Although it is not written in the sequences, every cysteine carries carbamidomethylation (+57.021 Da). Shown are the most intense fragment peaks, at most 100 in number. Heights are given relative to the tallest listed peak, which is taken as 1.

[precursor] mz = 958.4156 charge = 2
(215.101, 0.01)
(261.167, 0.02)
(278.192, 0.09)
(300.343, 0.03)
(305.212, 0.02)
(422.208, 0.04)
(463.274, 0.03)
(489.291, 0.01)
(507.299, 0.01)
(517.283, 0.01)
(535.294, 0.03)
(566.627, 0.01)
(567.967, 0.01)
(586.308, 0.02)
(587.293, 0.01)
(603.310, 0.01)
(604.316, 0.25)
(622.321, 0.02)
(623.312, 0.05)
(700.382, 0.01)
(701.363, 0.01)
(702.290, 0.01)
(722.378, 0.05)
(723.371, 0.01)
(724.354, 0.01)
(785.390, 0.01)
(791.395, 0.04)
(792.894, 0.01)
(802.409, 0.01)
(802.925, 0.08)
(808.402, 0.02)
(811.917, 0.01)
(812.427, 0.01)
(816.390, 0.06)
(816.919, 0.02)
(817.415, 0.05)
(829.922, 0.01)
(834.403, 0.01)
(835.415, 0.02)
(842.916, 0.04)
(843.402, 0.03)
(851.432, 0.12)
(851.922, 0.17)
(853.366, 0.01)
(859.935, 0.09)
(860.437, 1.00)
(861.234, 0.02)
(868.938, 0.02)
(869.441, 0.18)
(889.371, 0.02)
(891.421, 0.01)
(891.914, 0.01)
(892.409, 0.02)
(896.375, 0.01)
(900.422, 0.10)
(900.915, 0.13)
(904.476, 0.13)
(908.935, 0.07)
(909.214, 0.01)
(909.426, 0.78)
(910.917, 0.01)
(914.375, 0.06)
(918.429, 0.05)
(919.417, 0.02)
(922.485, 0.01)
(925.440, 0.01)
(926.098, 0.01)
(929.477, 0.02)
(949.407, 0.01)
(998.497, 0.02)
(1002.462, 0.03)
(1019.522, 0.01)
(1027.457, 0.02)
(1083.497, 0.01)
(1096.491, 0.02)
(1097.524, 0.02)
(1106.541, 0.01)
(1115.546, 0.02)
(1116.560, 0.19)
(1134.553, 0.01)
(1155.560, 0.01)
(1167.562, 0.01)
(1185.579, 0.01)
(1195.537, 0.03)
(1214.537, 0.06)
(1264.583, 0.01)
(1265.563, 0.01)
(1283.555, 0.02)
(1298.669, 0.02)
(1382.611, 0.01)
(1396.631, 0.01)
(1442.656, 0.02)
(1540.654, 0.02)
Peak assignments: 261.167 (y2-NH3); 278.192 (y2); 422.208 (b4); 463.274 (y4); 507.299 (a5); 517.283 (b5-H2O); 535.294 (b5); 604.316 (b6-H3PO4); 623.312 (y5); 701.363 (b7-H3PO4); 702.290 (b6); 722.378 (y6); 791.395 (y7-H3PO4); 808.402 (y14-H3PO4++); 816.390 (b8-H3PO4); 851.922 (y15-H3PO4++); 889.371 (y7); 896.375 (b8-H2O); 904.476 (y8-H3PO4); 909.426 (precursor-H3PO4++); 914.375 (b8); 929.477 (b9-H3PO4); 949.407 (precursor-H2O++); 1002.462 (y8); 1027.457 (b9); 1096.491 (b10-H3PO4); 1116.560 (y10-H3PO4); 1195.537 (b11-H3PO4); 1214.537 (y10); 1283.555 (y11-H3PO4); 1396.631 (y12-H3PO4); 1540.654 (b14-H3PO4)
Leading candidate: DSGR[+6.0201]LS[+79.9663]PDLS[+79.9663]VCGQPR[+6.0201] 99%
Share of listed intensity explained: 47% | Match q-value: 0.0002 | Source protein: Serine/threonine-protein kinase haspin (HASPIN, Q8TF76) | Taxon: Homo sapiens | Neutral mass: 1914.817 Da | Order not shown by the fragments: D1-R4, P7-D8, G13-Q14, P15-R16

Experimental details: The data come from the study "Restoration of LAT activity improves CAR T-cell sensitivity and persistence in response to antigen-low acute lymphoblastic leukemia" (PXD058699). The sample analysed here came from Homo sapiens. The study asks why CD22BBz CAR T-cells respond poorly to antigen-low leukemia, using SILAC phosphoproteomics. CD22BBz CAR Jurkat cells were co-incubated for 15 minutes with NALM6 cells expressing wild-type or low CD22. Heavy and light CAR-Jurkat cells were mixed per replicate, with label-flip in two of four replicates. Sample details: strain: Jurkat (CD22BBz CAR clone) co-incubated with NALM6; material: cells; time: 15 min co-incubation; extract: phosphopeptides (TiO2 and Fe-NTA enrichment); fraction: high pH fraction 11. Proteolytic enzyme: trypsin. MS2 spectra: HCD, acquired on Q Exactive HF-X.